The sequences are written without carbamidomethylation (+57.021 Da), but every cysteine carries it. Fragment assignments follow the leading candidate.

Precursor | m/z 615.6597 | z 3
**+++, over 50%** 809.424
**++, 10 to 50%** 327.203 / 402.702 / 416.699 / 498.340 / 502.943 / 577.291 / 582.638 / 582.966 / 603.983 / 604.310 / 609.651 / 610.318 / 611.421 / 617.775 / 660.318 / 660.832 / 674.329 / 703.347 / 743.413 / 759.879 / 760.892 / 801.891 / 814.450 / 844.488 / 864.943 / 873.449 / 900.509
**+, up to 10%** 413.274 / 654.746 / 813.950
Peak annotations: 327.203: b3+; 498.340: y4+; 582.638: y14+++; 609.651: prec-H2O+++; 611.421: y5+; 703.347: y11++; 759.879: y12++; 809.424: y13++; 864.943: y14-NH3++; 873.449: y14++; 900.509: y7+
Interpretation: VQVIPQELCELPLLR, carrying a calcium ion in place of two protons (+37.947 Da) at an undetermined site
Conf.: 90%
Other possibilities: -
Protein match: Cyclic nucleotide-binding domain protein (MXAN_6248, Q1CYZ6)

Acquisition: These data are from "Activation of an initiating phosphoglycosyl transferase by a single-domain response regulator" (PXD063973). Source organism: Myxococcus xanthus DK 1622. Experimental condition: strain: DK1622 background; material: cells. The peptides come from proteins digested with trypsin. The measurements used Orbitrap Exploris 480 as the mass spectrometer and HCD for fragmentation.